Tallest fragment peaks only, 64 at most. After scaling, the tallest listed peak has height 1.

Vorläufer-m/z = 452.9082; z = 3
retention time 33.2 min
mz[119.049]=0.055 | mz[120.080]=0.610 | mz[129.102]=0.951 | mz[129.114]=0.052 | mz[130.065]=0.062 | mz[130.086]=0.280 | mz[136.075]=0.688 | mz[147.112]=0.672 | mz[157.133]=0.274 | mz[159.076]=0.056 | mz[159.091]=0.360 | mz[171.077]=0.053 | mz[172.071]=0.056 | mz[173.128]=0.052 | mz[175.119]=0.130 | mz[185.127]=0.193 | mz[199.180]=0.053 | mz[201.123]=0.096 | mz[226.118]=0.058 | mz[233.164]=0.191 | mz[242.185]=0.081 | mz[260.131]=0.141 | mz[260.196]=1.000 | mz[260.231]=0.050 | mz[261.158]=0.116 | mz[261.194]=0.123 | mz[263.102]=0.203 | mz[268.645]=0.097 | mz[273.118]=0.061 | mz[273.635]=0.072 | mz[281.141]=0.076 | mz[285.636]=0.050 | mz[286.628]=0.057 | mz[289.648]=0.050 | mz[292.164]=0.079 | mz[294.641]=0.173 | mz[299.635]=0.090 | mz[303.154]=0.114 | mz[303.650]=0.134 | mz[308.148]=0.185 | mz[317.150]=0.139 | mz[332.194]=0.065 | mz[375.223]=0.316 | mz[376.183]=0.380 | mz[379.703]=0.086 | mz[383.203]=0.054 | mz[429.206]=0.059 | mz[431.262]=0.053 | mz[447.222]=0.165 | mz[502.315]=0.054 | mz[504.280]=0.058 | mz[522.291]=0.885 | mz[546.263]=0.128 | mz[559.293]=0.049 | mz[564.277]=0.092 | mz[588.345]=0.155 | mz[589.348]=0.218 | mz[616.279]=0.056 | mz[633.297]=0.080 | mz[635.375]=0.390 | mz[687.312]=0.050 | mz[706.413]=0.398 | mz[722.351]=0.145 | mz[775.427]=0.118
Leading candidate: YKGNTSAIFDLK (99%)
Formula: C62H97N15O19 | Precursor neutral mass: 1355.703 Da | Order taken from the database: Y1-K2, G3-T5
Matched peaks: 260.20 = y2, 129.10 = y1-H2O, 522.29 = y4, 136.08 = Imm-Y, 147.11 = y1, 120.08 = Imm-F, 706.41 = y6, 635.38 = y5, 376.18 = int(IFD), 375.22 = y3, 130.09 = y1-NH3, 157.13 = int(AI-CO), 263.10 = int(FD), 185.13 = int(AI), 233.16 = int(IF-CO), 447.22 = int(AIFD), 722.35 = b7, 317.15 = b6-H2O^2, 546.26 = b5-H2O, 775.43 = y7-H2O, 261.16 = int(IF), 564.28 = b5, 242.19 = y2-H2O, 633.30 = b6-H2O, 292.16 = b2, 273.64 = b5-H2O^2, 332.19 = int(AIF), 273.12 = int(GNT), 504.28 = y4-H2O, 172.07 = int(GN), 159.08 = int(SA)

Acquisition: Proteins were proteolysed with trypsin. Measured on Orbitrap Exploris 480 (HCD).